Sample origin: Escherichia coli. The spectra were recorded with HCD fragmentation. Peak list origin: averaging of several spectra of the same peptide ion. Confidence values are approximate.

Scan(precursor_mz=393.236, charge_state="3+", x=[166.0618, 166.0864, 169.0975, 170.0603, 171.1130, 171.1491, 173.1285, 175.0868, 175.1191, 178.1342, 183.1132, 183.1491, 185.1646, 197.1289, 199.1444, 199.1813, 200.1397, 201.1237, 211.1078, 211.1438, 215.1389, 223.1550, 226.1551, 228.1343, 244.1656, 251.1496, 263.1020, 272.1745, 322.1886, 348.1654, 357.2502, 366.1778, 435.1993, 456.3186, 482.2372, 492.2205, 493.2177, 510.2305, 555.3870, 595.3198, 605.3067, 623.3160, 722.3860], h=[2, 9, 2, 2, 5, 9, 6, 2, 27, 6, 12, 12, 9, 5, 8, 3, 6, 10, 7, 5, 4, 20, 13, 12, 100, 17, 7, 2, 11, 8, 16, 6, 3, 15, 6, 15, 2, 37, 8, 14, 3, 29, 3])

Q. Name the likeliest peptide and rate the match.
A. HLDSGLVVIPK
Match probability: 0.99

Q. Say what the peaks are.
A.
171.1130 → int(GL)
171.1491 → int(VV-CO)
183.1491 → int(IP-CO)
199.1444 → int(VV)
211.1438 → int(IP)
223.1550 → a2
226.1551 → y2-H2O
244.1656 → y2
251.1496 → b2
348.1654 → b3-H2O
357.2502 → y3
366.1778 → b3
435.1993 → b4-H2O
456.3186 → y4
482.2372 → a5
492.2205 → b5-H2O
493.2177 → b5-H2O iso1
510.2305 → b5
555.3870 → y5
595.3198 → a6
605.3067 → b6-H2O
623.3160 → b6
722.3860 → b7